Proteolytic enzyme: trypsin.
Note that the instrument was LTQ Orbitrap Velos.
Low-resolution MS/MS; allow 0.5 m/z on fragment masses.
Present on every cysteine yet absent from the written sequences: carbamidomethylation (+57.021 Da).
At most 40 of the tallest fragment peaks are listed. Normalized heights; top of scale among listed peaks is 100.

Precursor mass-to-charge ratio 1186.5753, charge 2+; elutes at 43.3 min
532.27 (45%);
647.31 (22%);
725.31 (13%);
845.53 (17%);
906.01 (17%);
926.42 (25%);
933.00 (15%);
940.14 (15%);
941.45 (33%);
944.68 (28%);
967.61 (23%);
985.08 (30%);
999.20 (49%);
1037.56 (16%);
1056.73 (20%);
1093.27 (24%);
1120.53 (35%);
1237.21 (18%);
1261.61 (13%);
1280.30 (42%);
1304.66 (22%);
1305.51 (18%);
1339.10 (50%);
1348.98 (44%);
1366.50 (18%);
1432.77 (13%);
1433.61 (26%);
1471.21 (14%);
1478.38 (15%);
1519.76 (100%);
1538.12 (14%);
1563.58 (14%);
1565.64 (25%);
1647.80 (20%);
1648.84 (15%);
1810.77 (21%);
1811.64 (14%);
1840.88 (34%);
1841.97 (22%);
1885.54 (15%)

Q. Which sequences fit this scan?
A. IFDDAYKSQLSCVVVDDIER
Probability correct: 99%

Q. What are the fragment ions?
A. 532.27 -> y4 | 647.31 -> y5 | 725.31 -> b6 | 845.53 -> y7 | 906.01 -> y15++ | 926.42 -> y8-H2O | 941.45 -> y16++ | 944.68 -> y8 | 999.20 -> y17++ | 1056.73 -> y18++ | 1304.66 -> y11 | 1305.51 -> y11 M+1 | 1432.77 -> y12 | 1519.76 -> y13 | 1647.80 -> y14 | 1648.84 -> y14 M+1 | 1810.77 -> y15 | 1811.64 -> y15 M+1 | 1840.88 -> b16 | 1841.97 -> b16 M+1

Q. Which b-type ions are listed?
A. b6 and b16.